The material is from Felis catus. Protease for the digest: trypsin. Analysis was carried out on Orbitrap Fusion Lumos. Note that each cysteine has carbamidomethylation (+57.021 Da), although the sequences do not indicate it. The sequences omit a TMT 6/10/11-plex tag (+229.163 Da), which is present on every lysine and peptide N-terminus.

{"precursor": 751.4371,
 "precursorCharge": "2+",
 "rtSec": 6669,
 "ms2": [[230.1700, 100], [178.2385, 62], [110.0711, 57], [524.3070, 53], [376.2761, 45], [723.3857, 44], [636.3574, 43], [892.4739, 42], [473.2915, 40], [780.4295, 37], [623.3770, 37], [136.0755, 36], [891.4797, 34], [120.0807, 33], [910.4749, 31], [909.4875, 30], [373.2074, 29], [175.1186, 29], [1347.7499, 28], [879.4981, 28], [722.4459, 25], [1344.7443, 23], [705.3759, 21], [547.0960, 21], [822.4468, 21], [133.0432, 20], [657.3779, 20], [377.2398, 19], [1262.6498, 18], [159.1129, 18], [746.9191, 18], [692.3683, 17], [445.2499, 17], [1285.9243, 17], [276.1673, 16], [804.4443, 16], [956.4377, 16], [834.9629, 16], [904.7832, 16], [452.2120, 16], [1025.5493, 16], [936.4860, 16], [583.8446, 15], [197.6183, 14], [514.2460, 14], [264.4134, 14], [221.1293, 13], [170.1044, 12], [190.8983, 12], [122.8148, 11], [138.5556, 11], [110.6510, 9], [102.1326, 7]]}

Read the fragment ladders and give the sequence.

The precursor sits at m/z 751.4371 with charge 2+, so the neutral mass is 1500.860 Da.

y series | from C-terminus | start H2O + H+ (19.018):
y1 376.2761: +357.2583 = K(+229.16)
y(n) 780.4295: +404.1534 = an open gap
y(n) 879.4981: +99.0686 = V
Delta mass, final y ion to intact peptide (MH+): 622.37 = an open gap

In the b series, reading runs from the N-terminus and begins at a proton (1.007):
b1 377.2398: +376.2325 = F with the terminal +229.16
b2 524.3070: +147.0672 = F
b3 623.3770: +99.0700 = V
b4 722.4459: +99.0689 = V
b(n) 1025.5493: +303.1034 = an open gap
Remainder from the last b ion to MH+ minus water: 458.31 = possibly K(+229.16) + T (order not shown)

b 1025.5493 plus y 376.2761 differs from the neutral mass plus two protons by 101.05 = T

That gives FFVV<303.1034>TK; these steps do not settle the rest.

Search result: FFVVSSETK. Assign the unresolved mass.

303.1034: SSE, 303.107 by calculation
Whole peptide: calculated 1500.859 Da, measured 1500.860.

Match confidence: 99%
Fragment annotation:
376.2761 y(1)
780.4295 y(5)
879.4981 y(6)
377.2398 b(1)
524.3070 b(2)
623.3770 b(3)
722.4459 b(4)
1025.5493 b(7)
373.2074 internal-VVSS
120.0807 imm(F)
230.1700 cleaved tag